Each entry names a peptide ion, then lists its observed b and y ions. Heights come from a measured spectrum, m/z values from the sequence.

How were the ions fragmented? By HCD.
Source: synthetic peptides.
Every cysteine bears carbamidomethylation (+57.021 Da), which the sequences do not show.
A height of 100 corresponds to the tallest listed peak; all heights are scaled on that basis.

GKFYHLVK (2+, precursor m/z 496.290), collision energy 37
147.113 , 100 [y1]
186.124 , 95 [b2]
246.181 , 42 [y2]
317.161 , 18 [b5++]
333.192 , 32 [b3]
359.265 , 39 [y3]
373.703 , 8 [b6++]
403.732 , 3 [y6++]
423.237 , 2 [b7++]
467.779 , 5 [y7++]
496.324 , 48 [y4]
633.314 , 58 [b5]
659.388 , 47 [y5]
746.398 , 23 [b6]
806.456 , 73 [y6]
845.467 , 5 [b7]

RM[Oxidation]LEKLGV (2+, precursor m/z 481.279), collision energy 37
118.086 , 42 [y1]
175.108 , 97 [y2]
288.192 , 15 [y3]
304.144 , 9 [b2]
337.686 , 3 [b5++]
394.228 , 30 [b6++]
416.287 , 9 [y4]
417.228 , 27 [b3]
422.739 , 15 [b7++]
546.270 , 100 [b4]
674.365 , 85 [b5]
787.449 , 9 [b6]

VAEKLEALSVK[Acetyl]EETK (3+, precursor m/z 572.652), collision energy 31
147.113 , 7 [y1]
171.113 , 14 [b2]
248.160 , 17 [y2]
300.155 , 11 [b3]
338.679 , 10 [y5++]
371.211 , 6 [b7++]
377.203 , 9 [y3]
388.213 , 12 [y6++]
428.250 , 4 [b4]
431.729 , 7 [y7++]
471.269 , 3 [b9++]
506.246 , 26 [y4]
541.334 , 7 [b5]
670.377 , 12 [b6]
676.351 , 100 [y5]
708.901 , 6 [y12++]
741.414 , 71 [b7]
773.422 , 8 [y13++]
775.420 , 41 [y6]
808.941 , 16 [y14++]
854.498 , 18 [b8]
862.452 , 94 [y7]
941.530 , 10 [b9]
975.536 , 10 [y8]
1040.599 , 3 [b10]
1046.573 , 7 [y9]
1175.615 , 7 [y10]
1288.699 , 6 [y11]

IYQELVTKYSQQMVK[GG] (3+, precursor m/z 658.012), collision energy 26
261.156 , 100 [y1]
277.155 , 33 [b2]
360.224 , 33 [y2]
405.213 , 19 [b3]
488.279 , 3 [b8++]
491.265 , 15 [y3]
534.256 , 16 [b4]
563.290 , 4 [y8++]
613.814 , 13 [y9++]
619.323 , 12 [y4]
647.340 , 10 [b5]
663.348 , 24 [y10++]
677.356 , 6 [b11++]
719.890 , 16 [y11++]
741.385 , 14 [b12++]
746.408 , 10 [b6]
784.411 , 34 [y12++]
806.906 , 4 [b13++]
834.414 , 11 [y6]
847.456 , 4 [b7]
848.440 , 81 [y13++]
929.972 , 45 [y14++]
975.551 , 3 [b8]
997.477 , 9 [y7]
1125.572 , 4 [y8]
1226.620 , 8 [y9]

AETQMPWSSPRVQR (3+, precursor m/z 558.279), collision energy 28
175.119 , 1 [y1]
201.087 , 17 [b2]
302.135 , 3 [b3]
371.720 , 1 [y6++]
415.236 , 2 [y7++]
430.193 , 2 [b4]
508.275 , 3 [y8++]
556.802 , 100 [y9++]
558.347 , 11 [y4]
561.234 , 3 [b5]
622.322 , 48 [y10++]
686.351 , 21 [y11++]
736.875 , 50 [y12++]
801.396 , 1 [y13++]

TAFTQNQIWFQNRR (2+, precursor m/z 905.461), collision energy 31
173.092 , 48 [b2]
175.119 , 100 [y1]
320.160 , 48 [b3]
331.220 , 8 [y2]
421.208 , 25 [b4]
445.263 , 8 [y3]
510.280 , 10 [y7++]
549.267 , 17 [b5]
573.322 , 8 [y4]
574.310 , 21 [y8++]
631.331 , 23 [y9++]
663.310 , 19 [b6]
695.360 , 29 [y10++]
720.390 , 15 [y5]
745.884 , 44 [y11++]
791.368 , 35 [b7]
819.418 , 54 [y12++]
854.937 , 29 [y13++]
1019.553 , 12 [y7]
1090.532 , 8 [b9]
1237.600 , 6 [b10]
1261.655 , 10 [y9]
1389.714 , 6 [y10]
1635.803 , 25 [b13]

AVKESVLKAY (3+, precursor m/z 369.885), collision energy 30
171.113 , 39 [b2]
182.081 , 49 [y1]
247.652 , 6 [y4++]
253.118 , 32 [y2]
258.145 , 13 [b5++]
299.208 , 6 [b3]
381.213 , 100 [y3]
428.250 , 19 [b4]
469.271 , 38 [y8++]
494.297 , 83 [y4]
515.282 , 62 [b5]
518.805 , 7 [y9++]
593.366 , 5 [y5]
614.351 , 6 [b6]
680.398 , 9 [y6]
809.440 , 16 [y7]

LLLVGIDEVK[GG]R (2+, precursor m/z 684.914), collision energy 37
175.119 , 13 [y1]
227.175 , 72 [b2]
340.259 , 19 [b3]
417.257 , 4 [y2]
515.288 , 1 [y8++]
516.325 , 7 [y3]
645.368 , 23 [y4]
760.395 , 29 [y5]
873.479 , 11 [y6]
930.500 , 100 [y7]
1029.569 , 48 [y8]
1142.653 , 24 [y9]
1255.737 , 1 [y10]

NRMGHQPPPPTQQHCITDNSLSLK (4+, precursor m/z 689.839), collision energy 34
147.113 , 14 [y1]
260.197 , 11 [y2]
271.151 , 5 [b2]
298.640 , 17 [b5++]
347.229 , 19 [y3]
362.669 , 100 [b6++]
402.192 , 7 [b3]
411.195 , 27 [b7++]
459.213 , 13 [b4]
459.722 , 6 [b8++]
508.248 , 6 [b9++]
547.345 , 2 [y5]
596.272 , 96 [b5]
613.640 , 11 [y16+++]
644.322 , 6 [y11++]
645.991 , 13 [y17+++]
661.388 , 11 [y6]
671.328 , 2 [b12++]
678.342 , 12 [y18+++]
699.323 , 4 [b18+++]
724.331 , 85 [b6]
776.415 , 6 [y7]
821.384 , 6 [b7]
829.402 , 2 [y22+++]
871.431 , 17 [y15++]
877.463 , 20 [y8]
918.436 , 2 [b8]
919.957 , 56 [y16++]
968.483 , 31 [y17++]
990.547 , 14 [y9]
1017.010 , 21 [y18++]
1150.577 , 11 [y10]
1287.636 , 2 [y11]

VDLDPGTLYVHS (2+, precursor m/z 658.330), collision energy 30
215.103 , 36 [b2]
328.187 , 9 [b3]
342.177 , 14 [y3]
437.227 , 33 [y8++]
443.214 , 19 [b4]
494.740 , 3 [y9++]
505.241 , 7 [y4]
618.325 , 4 [y5]
698.336 , 3 [b7]
719.372 , 4 [y6]
776.394 , 9 [y7]
873.446 , 100 [y8]
988.473 , 13 [y9]
1101.557 , 7 [y10]
1216.584 , 6 [y11]

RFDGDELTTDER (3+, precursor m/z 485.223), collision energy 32
175.119 , 12 [y1]
260.622 , 2 [y4++]
304.162 , 71 [y2]
311.146 , 2 [y5++]
419.188 , 27 [y3]
467.717 , 4 [b8++]
476.225 , 9 [b4]
520.236 , 34 [y4]
591.252 , 72 [b5]
621.284 , 66 [y5]
720.295 , 100 [b6]
734.368 , 8 [y6]
833.379 , 15 [b7]